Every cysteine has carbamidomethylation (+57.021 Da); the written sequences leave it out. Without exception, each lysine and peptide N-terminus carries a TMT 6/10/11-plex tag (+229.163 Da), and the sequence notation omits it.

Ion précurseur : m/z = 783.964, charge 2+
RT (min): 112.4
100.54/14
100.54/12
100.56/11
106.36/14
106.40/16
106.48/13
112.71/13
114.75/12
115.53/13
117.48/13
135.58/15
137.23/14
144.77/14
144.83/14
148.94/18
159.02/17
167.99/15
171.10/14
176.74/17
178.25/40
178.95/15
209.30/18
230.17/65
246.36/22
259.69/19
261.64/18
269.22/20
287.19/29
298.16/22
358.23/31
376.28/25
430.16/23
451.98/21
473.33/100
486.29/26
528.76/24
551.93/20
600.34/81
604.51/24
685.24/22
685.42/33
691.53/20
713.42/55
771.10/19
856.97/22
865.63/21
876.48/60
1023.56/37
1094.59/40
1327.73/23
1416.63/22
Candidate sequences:
* GAQNIYFAPK (firm)
PTMs: only the fixed ones | Formula: C68[13C]8H117N15[15N]2O18 | Calculated monoisotopic mass: 1565.8972 Da | Explained intensity: 45% | Cleavages seen: 9 of 9 | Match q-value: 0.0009
Assigned peaks: 376.28: y1+; 473.33: y2+; 287.19: b1+; 358.23: b2+; 486.29: b3+; 600.34: b4+; 713.42: b5+; 876.48: b6+; 1023.56: b7+; 1094.59: b8+; 685.42: a5+; 230.17: tag ion

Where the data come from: The sample originates from Desulfitobacterium hafniense DCB-2. Recorded for this sample: strain: DCB-2; material: cells; extract: OFF-Gel peptide fraction; fraction: 12. Enzymatic digestion was performed using trypsin. Fragment spectra were generated by HCD and measured on Orbitrap Fusion Lumos.